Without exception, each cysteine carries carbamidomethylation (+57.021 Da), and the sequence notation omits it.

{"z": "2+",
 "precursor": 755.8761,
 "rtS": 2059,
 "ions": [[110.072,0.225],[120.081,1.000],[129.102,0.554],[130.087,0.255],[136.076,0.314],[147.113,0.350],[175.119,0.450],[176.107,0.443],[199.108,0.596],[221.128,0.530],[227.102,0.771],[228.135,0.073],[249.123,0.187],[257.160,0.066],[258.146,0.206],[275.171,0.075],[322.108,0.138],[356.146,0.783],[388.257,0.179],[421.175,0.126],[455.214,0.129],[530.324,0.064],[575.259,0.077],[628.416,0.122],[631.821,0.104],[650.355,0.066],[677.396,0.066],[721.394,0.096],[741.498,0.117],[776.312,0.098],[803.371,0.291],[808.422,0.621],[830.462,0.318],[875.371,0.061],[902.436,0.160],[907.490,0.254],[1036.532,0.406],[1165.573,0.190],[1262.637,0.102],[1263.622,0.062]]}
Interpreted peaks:
  120.081 immonium F
  129.102 y1-H2O
  130.087 y1-NH3
  147.113 y1
  199.108 int TP
  221.128 a2
  227.102 int PE
  249.123 b2
  257.160 y2-H2O
  258.146 y2-NH3
  275.171 y2
  322.108 int SAM[Dioxidation]
  356.146 int PEE
  388.257 y3
  421.175 int VSAM[Dioxidation]
  455.214 int PEEV
  631.821 y11++
  650.355 y5
  721.394 y6
  808.422 y7
  907.490 y8
  1036.532 y9
  1165.573 y10
  1262.637 y11
Top candidate: FTPEEVSAM[Dioxidation]VLQK
Match confidence: 90%
Theoretical neutral mass: 1509.7385 Da
Matched intensity: 73%
Cleavages seen: 10 of 12
Source protein: Glucose-regulated protein 78 (LMXM_28_1200, E9AZT9)
Organism: Leishmania mexicana
Precursor neutral mass: 1509.738 Da

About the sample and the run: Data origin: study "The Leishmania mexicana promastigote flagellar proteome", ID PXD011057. Taxon: Leishmania mexicana MHOM/GT/2001/U1103. Sample conditions: run type: fraction series; time: promastigote stage; material: deflagellated cell bodies; extract: detergent-soluble (1% octylglucoside supernatant); fraction: gel slice 3. Digested with trypsin. For these measurements the instrument was Q Exactive.